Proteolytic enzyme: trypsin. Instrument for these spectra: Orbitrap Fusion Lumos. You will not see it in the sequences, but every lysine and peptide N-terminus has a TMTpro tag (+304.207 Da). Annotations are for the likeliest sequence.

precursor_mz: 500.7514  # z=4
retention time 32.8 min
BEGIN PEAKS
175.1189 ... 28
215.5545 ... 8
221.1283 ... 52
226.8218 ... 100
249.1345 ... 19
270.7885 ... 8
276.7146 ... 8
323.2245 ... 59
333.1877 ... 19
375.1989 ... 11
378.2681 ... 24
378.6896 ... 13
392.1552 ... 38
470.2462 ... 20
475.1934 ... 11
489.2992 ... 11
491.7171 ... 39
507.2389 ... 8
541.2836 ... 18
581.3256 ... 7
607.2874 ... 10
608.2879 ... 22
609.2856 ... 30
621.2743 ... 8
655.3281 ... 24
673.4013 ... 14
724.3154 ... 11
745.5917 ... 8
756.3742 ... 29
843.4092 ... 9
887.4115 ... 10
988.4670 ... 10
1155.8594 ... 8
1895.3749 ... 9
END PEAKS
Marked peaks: 756.3742 y7; 175.1189 y1; 655.3281 y6; 378.2681 a1; 470.2462 y4; 333.1877 y3; 541.2836 y5; 378.6896 y7^2; 887.4115 y8; 988.4670 y9
Assignment: TFTTQETMTNAHSAR [99%]
Mods: only the fixed ones; Chemical formula: C77[13C]7H135N23[15N]2O29S; Monoisotopic mass: 1998.9754 Da; Precursor error: +0.6 ppm; Share of listed intensity explained: 28%; Backbone bonds with an ion: 8 of 14; Order taken from the database: T1-E6, S13-A14